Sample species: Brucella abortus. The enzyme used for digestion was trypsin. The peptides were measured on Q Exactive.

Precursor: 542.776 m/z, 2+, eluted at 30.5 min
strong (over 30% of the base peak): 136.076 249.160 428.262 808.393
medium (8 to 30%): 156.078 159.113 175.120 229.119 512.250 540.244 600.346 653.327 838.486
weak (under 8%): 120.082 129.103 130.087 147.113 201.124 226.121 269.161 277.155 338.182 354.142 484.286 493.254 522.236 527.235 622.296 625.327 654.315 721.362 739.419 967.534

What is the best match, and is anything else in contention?
YLSVESHIH, probability 99%

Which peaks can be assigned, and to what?
156.078: y1, 269.161: y2, 493.254: y4, 622.296: y5, 721.362: y6, 808.393: y7, 277.155: b2, 249.160: a2, 201.124: internal-LS, 229.119: internal-VE, 338.182: internal-SHI, 354.142: internal-ESH, 136.076: imm. Y

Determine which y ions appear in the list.
y1, y2, y4, y5, y6 and y7.

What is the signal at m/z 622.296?
That peak, m/z 622.296, is y5: the last 5 residues (ESHIH), charge 1+.

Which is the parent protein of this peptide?
Vitamin B12-dependent ribonucleotide reductase (BruAb1_1048, Q57D87), residues 861 to 869.

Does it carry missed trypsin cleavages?
None.